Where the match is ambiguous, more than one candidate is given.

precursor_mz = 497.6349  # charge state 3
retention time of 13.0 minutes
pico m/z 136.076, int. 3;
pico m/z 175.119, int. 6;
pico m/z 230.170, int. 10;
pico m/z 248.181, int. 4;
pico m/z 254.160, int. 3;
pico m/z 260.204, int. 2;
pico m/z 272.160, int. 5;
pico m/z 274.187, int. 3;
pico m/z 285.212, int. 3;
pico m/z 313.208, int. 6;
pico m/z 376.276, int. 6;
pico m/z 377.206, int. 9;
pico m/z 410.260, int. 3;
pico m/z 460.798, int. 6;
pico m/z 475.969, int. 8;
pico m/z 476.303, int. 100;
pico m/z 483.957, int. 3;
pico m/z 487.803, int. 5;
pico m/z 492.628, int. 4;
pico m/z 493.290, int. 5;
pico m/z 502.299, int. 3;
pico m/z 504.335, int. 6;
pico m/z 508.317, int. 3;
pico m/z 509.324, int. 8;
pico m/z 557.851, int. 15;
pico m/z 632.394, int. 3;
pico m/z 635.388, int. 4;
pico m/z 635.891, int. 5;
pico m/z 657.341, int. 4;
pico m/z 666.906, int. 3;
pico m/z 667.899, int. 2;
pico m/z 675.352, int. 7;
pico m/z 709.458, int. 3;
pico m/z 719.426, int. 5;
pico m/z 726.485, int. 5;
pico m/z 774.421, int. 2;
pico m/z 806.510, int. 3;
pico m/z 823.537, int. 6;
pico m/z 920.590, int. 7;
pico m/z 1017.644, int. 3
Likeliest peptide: (+229.16)-M(+15.99)PPPPPK(+229.16)PR
Confidence in the match: 0.99
Also possible: n/a
Formula: C63[13C]8H117N15[15N]2O15S
Calculated mass: 1489.8845 Da
Precursor mass error: -1.1 ppm
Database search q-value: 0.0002
Protein match: Cylicin-1 (CYLC1, P35663)
Measured neutral mass: 1489.883 Da
Residues the ladder does not order: P6-P8
Ions assigned: y(1) = 175.119, cleaved tag = 230.170, y(2)-H2O = 254.160, b(1) = 377.206, b(2)-CH4SO = 410.260, y(6)++ = 460.798, parent-CH4SO+++ = 476.303, y(7)++ = 509.324, y(8)++ = 557.851, y(4)-NH3 = 709.458, y(4) = 726.485, y(5)-NH3 = 806.510, y(5) = 823.537, y(6) = 920.590, y(7) = 1017.644
Probable second peptide in the scan: (+229.16)-EQTSVSGAQK(+229.16), 3+, precursor 498.28. Ions: y(1) = 376.276, y(2) = 504.335, y(4) = 632.394, b(4) = 675.352, y(5) = 719.426, b(5) = 774.421

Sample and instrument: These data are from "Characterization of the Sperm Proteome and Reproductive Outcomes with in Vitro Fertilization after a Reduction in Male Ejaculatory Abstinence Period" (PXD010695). The analysed material came from Homo sapiens. Recorded for this sample: material: sperm from semen; clinical group: normal. Proteins were digested with trypsin. Setup: Orbitrap Fusion, HCD.